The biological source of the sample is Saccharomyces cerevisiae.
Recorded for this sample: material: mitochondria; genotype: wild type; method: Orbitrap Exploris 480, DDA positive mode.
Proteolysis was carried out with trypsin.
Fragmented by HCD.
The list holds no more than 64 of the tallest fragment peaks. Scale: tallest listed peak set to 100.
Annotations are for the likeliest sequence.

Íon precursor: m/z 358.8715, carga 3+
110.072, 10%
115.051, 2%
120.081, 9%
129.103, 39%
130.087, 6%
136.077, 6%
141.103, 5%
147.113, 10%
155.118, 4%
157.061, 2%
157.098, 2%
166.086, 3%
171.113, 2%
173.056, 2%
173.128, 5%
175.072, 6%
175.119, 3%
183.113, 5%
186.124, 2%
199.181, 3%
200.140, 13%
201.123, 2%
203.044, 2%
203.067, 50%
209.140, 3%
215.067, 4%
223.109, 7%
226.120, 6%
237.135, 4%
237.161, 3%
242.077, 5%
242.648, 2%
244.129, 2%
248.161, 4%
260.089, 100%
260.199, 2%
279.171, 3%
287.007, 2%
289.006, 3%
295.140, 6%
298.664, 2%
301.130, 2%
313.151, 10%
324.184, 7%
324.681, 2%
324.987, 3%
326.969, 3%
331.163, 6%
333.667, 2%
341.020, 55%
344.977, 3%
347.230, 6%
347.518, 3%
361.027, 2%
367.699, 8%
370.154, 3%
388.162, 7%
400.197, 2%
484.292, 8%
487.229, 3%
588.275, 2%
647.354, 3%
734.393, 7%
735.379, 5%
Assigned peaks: {"147.113": "y(1)+ +K", "248.161": "y(2)+ +T", "347.230": "y(3)+ +V", "484.292": "y(4)+ +H", "242.648": "y(4)++", "647.354": "y(5)+ +Y", "324.184": "y(5)++", "734.393": "y(6)+ +S", "367.699": "y(6)++", "129.103": "y(1)-H2O+", "130.087": "y(1)-NH3+", "200.140": "a(2)+", "110.072": "immonium H", "136.077": "immonium Y"}
Interpretation: NLLSYHVTK [confident, 99%]
Elemental formula: C49H79N13O14 | Calculated mass: 1073.5869 Da | Error: +5.3 ppm | Intensity explained: 26% | Bonds covered: 6 of 8 | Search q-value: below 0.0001 | Protein: Large ribosomal subunit protein mL44 (MRPL3, P36516) | Measured neutral mass: 1073.593 Da | Order not shown by the fragments: N1-L3